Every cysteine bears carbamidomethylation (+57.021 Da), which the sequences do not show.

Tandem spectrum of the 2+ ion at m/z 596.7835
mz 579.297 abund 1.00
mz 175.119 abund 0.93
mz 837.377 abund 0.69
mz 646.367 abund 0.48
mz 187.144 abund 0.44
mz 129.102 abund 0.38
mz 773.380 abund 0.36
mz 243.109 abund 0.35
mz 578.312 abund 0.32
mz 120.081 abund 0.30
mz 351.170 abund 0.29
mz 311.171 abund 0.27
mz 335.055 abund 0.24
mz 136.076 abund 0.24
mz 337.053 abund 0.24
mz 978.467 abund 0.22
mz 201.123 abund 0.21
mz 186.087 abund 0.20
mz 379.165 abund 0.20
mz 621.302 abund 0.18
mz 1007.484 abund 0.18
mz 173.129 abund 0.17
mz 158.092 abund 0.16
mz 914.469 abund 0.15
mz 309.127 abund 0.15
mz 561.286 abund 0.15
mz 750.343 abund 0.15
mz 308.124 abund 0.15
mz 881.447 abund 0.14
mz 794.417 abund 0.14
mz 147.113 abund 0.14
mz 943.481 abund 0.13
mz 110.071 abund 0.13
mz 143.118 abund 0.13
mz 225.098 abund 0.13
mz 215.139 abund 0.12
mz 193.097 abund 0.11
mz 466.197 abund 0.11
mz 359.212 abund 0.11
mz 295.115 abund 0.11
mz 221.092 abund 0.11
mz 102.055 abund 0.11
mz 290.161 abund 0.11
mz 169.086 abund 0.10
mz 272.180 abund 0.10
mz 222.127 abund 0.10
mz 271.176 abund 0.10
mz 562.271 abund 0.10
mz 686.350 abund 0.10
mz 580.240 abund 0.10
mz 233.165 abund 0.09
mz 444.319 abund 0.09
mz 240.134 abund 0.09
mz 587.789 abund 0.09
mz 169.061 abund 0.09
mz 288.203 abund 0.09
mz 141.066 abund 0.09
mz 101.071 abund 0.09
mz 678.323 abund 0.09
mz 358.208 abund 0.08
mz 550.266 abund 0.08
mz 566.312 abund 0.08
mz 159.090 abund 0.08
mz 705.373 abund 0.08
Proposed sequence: ANGLSEAM(ox)LDR (98%)
Modified residues: oxidation on M8
Chemical formula: C47H81N15O19S
Error: -2.5 ppm
Intensity explained: 31%
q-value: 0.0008
Annotation: 102.055 immonium E, 158.092 a2, 169.061 b2-NH3, 175.119 y1, 186.087 b2, 225.098 b3-H2O, 243.109 b3, 550.266 y4, 621.302 y5, 686.350 y6-CH4SO, 750.343 y6, 773.380 y7-CH4SO, 837.377 y7, 943.481 y9-CH4SO, 1007.484 y9

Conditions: The digesting enzyme was trypsin. Data were collected with HCD fragmentation on Orbitrap Exploris 480.